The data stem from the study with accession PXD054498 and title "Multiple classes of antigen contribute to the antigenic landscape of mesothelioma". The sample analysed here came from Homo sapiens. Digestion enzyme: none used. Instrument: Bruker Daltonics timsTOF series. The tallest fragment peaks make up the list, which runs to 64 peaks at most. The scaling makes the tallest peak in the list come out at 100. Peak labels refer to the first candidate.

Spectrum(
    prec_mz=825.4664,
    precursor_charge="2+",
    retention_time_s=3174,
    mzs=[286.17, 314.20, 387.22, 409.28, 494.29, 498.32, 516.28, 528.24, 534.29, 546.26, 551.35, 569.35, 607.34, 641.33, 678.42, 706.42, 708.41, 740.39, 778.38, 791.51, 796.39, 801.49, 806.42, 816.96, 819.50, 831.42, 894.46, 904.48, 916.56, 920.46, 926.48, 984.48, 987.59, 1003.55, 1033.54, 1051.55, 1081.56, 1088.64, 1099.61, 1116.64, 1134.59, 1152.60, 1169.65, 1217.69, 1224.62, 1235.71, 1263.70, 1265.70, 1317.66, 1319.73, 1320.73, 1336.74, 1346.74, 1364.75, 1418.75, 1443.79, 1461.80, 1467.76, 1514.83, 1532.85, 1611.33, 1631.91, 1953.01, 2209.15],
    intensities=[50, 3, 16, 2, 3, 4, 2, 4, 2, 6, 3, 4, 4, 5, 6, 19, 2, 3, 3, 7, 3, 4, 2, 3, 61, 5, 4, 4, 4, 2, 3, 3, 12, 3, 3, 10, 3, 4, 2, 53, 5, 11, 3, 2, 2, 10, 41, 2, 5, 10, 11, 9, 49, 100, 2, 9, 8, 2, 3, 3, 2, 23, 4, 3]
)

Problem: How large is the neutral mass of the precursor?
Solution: Multiplying (m/z − 1.00728) by 2 gives a neutral mass of 1648.918 Da.

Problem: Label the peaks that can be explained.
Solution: 286.17 [y(3) +PAV], 387.22 [y(4) +T], 534.29 [y(5) +F], 831.42 [y(8) +PAE], 1081.56 [y(10) +HL], 1152.60 [y(11) +A], 1336.74 [y(13) +LA], 314.20 [b(3) +LVT], 498.32 [b(5) +LA], 569.35 [b(6) +A], 706.42 [b(7) +H], 819.50 [b(8) +L], 916.56 [b(9) +P], 987.59 [b(10) +A], 494.29 [b(10)++], 1116.64 [b(11) +E], 1263.70 [b(12) +F], 1364.75 [b(13) +T], 1461.80 [b(14) +P], 1532.85 [b(15) +A], 516.28 [y(5)-H2O], 926.48 [y(9)-H2O], 1134.59 [y(11)-H2O], 409.28 [b(4)-H2O], 551.35 [b(6)-H2O], 801.49 [b(8)-H2O], 1346.74 [b(13)-H2O], 1443.79 [b(14)-H2O], 1514.83 [b(15)-H2O], 678.42 [a(7)], 791.51 [a(8)], 1088.64 [a(11)], 1235.71 [a(12)], 816.96 [prec-NH3++], 546.26 [internal-PAEFT]

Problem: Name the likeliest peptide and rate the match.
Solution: LVTLAAHLPAEFTPAV (almost certain, 99%)

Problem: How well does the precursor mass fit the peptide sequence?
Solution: The mass error is -0.4 ppm, as the calculated m/z is 825.4667.

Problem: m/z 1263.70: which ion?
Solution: The peak at m/z 1263.70 belongs to b(12), i.e. the first 12 residues (LVTLAAHLPAEF), charge 1+.